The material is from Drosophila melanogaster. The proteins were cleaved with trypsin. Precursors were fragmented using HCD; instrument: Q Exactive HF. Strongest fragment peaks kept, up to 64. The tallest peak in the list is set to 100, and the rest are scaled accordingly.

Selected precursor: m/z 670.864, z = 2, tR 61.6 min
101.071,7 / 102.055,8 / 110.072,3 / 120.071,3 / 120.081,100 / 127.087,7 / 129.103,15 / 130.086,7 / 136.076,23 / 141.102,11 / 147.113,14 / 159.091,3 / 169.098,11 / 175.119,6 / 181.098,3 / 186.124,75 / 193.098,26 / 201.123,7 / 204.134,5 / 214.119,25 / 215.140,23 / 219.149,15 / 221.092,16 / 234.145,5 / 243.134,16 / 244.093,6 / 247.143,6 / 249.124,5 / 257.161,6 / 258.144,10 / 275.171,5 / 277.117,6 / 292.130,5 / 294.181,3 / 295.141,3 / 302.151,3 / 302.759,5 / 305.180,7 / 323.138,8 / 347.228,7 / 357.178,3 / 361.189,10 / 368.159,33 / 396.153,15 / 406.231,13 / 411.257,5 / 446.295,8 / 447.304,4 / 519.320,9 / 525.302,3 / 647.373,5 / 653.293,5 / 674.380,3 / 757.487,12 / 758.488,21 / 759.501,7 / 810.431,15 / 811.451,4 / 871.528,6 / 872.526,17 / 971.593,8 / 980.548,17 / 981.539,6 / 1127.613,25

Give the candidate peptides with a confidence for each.
NVFGLYQLTTGK (confidence 99%)

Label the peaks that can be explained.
{"101.071": "imm. Q", "120.081": "imm. F", "129.103": "y1-H2O", "130.086": "y1-NH3", "136.076": "imm. Y", "147.113": "y1", "186.124": "a2", "204.134": "y2", "214.119": "b2", "215.140": "internal-LT", "219.149": "internal-VF-CO", "247.143": "internal-VF", "292.130": "internal-YQ", "305.180": "y3", "361.189": "b3", "406.231": "y4", "519.320": "y5", "647.373": "y6", "810.431": "y7", "980.548": "y9", "1127.613": "y10"}
Probable co-eluting peptide: GYFVNPTIVLSK, charge 2, m/z 669.38; its peaks: b2 221.092, y2 234.145, y3 347.228, b3 368.159, y4 446.295, y7 757.487, y8 871.528